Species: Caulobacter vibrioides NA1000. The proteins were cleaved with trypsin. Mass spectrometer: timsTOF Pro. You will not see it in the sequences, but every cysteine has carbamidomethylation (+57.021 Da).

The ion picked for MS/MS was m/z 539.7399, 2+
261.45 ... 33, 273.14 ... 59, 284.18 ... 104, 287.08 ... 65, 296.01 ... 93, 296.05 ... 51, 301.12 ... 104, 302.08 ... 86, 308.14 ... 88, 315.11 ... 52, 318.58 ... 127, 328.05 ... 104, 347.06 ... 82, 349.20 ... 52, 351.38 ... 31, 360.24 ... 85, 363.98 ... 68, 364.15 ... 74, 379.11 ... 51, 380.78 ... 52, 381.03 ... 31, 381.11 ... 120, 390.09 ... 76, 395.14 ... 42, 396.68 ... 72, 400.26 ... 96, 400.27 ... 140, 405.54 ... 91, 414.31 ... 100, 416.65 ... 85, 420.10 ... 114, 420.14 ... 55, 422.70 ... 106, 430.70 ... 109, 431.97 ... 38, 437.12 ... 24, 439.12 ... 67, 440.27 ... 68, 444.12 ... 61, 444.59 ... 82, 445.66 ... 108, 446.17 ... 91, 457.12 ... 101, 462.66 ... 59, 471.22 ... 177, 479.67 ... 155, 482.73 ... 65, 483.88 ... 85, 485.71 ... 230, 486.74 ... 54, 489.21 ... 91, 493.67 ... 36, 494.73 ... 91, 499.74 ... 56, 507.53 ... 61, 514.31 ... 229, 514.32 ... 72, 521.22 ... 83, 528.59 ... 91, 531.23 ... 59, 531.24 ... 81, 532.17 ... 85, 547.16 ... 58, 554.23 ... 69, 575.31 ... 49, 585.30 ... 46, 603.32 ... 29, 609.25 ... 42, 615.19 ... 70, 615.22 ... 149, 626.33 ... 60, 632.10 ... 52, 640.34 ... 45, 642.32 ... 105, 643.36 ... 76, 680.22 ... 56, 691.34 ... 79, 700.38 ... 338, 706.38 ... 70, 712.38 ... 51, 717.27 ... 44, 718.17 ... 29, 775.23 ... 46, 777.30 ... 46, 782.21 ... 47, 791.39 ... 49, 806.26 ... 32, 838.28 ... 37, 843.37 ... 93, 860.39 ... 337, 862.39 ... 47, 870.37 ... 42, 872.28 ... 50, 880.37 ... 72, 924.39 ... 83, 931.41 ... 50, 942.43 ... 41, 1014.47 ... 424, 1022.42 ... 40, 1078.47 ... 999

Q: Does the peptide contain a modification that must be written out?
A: Yes. Modification(s): oxidation on M1.

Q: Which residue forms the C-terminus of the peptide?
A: R, arginine.

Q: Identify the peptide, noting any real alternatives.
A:
#1 M(ox)ACGENPKR [very strong, 99%]

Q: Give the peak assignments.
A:
1078.47  p
700.38  y6
860.39  y7
514.31  y4
615.22  b6-CH4SO
430.70  y7²⁺
400.26  y3
843.37  y7-NH3
643.36  y5
626.33  y5-NH3
531.23  p-NH3²⁺
547.16  b5-H2O
379.11  b3

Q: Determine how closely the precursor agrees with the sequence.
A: The computed m/z is 539.7421; the error is therefore -4.0 ppm.

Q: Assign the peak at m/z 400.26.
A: m/z 400.26 is identified as y3, representing the last 3 residues (PKR), charge 1+.

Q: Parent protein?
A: Imidazolonepropionase related amidohydrolase (CCNA_02050, A0A0H3C824), residues 221 to 229.

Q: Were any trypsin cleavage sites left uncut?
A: Missed after K8; count 1.